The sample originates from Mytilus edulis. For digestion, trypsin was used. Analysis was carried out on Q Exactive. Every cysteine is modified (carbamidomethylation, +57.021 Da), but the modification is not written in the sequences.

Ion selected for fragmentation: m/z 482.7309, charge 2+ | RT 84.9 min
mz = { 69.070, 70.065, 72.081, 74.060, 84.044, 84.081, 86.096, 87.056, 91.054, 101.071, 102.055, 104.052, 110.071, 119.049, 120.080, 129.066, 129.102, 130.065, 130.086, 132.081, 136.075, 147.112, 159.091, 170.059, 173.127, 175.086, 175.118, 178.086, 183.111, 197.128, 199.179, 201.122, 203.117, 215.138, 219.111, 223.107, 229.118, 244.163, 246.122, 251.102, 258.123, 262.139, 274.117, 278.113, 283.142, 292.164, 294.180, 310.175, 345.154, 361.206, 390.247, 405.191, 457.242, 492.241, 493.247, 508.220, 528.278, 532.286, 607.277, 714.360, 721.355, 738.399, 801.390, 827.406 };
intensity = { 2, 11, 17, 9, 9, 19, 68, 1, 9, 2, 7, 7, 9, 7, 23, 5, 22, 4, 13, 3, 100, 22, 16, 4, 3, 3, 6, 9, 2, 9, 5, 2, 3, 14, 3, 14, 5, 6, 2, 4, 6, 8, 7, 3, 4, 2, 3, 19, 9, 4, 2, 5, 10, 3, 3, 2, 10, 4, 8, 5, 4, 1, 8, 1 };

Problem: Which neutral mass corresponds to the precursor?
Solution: The value is 963.447 Da, the product of (m/z − 1.00728) and 2.

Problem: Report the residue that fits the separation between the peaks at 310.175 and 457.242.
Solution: The spacing of 147.067 matches phenylalanine (F), whose residue mass is 147.068.

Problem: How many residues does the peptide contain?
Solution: 7 residues.

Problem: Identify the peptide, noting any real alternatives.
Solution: YSWAFYK
Confidence: almost certain

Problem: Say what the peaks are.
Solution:
147.112,y(1)
310.175,y(2)
457.242,y(3)
528.278,y(4)
714.360,y(5)
801.390,y(6)
251.102,b(2)
508.220,b(4)
129.102,y(1)-H2O
130.086,y(1)-NH3
292.164,y(2)-H2O
223.107,a(2)
219.111,int. AF
246.122,int. SW-CO
258.123,int. WA
274.117,int. SW
345.154,int. SWA
405.191,int. WAF
84.081,imm K-NH3
120.080,imm F
136.075,imm Y
159.091,imm W